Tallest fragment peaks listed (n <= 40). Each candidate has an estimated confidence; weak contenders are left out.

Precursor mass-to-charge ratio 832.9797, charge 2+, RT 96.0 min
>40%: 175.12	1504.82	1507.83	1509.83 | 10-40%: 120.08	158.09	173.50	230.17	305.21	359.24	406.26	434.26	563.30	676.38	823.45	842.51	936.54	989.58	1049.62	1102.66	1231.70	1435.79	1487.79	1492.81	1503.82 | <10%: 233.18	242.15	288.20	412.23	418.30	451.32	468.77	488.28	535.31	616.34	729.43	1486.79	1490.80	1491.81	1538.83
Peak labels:
y1: 175.12
y2: 288.20
y3: 359.24
y4: 488.28
y5: 616.34
y6: 729.43
y7: 842.51
y8: 989.58
y9: 1102.66
y10: 1231.70
b1: 434.26
b2: 563.30
b3: 676.38
b4: 823.45
b5: 936.54
b6: 1049.62
y1-NH3: 158.09
a1: 406.26
a2: 535.31
int LQ: 242.15
immonium F: 120.08
intact tag: 305.21
Peptide: [TMTpro]-EELFLLQEALR (prob. 99%)
Molecular formula: C70[13C]7H126N16[15N]2O22
Calculated monoisotopic mass: 1663.9470 Da
Error: -1.3 ppm
Explained intensity: 49%
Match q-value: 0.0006
Protein: Kinesin-like protein KIF21B (Kif21b, F1M5N7)
Residues: 944-954
Species: Rattus norvegicus

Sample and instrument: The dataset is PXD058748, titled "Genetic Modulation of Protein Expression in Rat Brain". Species sampled: Rattus norvegicus. Sample details: material: whole brain. Digestion protease: trypsin. Fragment spectra were generated by HCD and measured on Orbitrap Fusion.